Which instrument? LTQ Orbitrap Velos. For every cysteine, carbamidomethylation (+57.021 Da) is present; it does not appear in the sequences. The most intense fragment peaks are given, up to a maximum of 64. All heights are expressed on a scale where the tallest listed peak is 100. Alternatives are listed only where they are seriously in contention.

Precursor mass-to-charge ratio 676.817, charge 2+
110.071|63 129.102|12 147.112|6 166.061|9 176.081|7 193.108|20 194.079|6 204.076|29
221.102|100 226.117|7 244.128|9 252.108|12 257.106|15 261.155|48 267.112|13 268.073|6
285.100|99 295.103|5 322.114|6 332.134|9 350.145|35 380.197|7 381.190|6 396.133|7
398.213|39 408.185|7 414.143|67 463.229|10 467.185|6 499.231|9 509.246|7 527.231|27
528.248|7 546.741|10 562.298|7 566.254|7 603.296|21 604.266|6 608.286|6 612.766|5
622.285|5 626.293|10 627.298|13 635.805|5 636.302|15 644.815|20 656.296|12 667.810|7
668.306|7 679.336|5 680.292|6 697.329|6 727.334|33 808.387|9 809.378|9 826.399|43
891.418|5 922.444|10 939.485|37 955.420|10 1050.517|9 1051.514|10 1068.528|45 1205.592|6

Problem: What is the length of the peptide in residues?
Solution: 11 residues in total.

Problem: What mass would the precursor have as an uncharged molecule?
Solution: M = (m/z − 1.00728) × 2 = 1351.619 Da.

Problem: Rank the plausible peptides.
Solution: M[Oxidation]HEIVAEEHNK
ID confidence: confident

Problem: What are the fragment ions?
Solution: 110.071 (immonium H); 129.102 (y1-H2O); 147.112 (y1); 221.102 (b2-CH4SO); 244.128 (y2-NH3); 252.108 (internal HN); 257.106 (a2); 261.155 (y2); 267.112 (internal HE); 285.100 (b2); 350.145 (b3-CH4SO); 380.197 (y3-H2O); 381.190 (y3-NH3); 396.133 (b3-H2O); 398.213 (y3); 414.143 (b3); 463.229 (b4-CH4SO); 467.185 (internal AEEH); 499.231 (a4); 509.246 (y4-H2O); 527.231 (b4); 546.741 (b9(2+)); 562.298 (b5-CH4SO); 603.296 (y10(2+)); 608.286 (b5-H2O); 626.293 (b5); 644.815 (p-CH4SO(2+)); 656.296 (y5); 667.810 (p-H2O(2+)); 668.306 (p-NH3(2+)); 697.329 (b6); 727.334 (y6); 809.378 (y7-NH3); 891.418 (b8-CH4SO); 939.485 (y8); 955.420 (b8); 1050.517 (y9-H2O); 1051.514 (y9-H2O+i); 1068.528 (y9); 1205.592 (y10)

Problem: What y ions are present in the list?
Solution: y1, y2, y3, y5, y6, y8, y9 and y10.

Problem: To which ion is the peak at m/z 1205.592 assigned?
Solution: m/z 1205.592 represents y10, namely the last 10 residues (HEIVAEEHNK), charge 1+.

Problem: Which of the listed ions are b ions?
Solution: b2, b3, b4, b5, b6, b8 and b9.